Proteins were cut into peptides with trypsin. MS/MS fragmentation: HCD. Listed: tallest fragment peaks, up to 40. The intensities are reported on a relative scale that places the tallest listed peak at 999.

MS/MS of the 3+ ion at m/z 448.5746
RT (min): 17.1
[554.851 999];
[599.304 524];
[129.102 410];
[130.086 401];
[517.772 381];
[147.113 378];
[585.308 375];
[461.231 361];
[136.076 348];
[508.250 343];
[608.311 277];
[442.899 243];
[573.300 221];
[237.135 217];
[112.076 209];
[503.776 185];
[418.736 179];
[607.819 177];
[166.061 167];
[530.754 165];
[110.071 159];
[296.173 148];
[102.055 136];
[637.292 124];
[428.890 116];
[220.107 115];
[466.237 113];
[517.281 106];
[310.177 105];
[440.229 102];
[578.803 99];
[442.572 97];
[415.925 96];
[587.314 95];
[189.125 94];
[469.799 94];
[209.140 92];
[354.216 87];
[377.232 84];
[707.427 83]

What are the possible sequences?
(ac)-RPPDEQRLYK - 99%

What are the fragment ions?
y1	147.113
y2	310.177
y5	707.427
y5++	354.216
y6++	418.736
y9++	573.300
b2	296.173
b4	508.250
b5	637.292
b7++	461.231
b8++	517.772
b9++	599.304
y1-H2O	129.102
y1-NH3	130.086
p-H2O+++	442.572
p-NH3+++	442.899
imm(E)	102.055
imm(Y)	136.076

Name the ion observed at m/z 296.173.
The m/z 296.173 peak is b2, meaning the first 2 residues (RP), charge 1+.

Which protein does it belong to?
Elongin-B (ELOB, Q15370), residues 37 to 46.

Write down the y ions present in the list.
y1, y2, y5, y6 and y9.

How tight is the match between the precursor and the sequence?
m/z calculated: 448.5737. Resulting error: +1.9 ppm.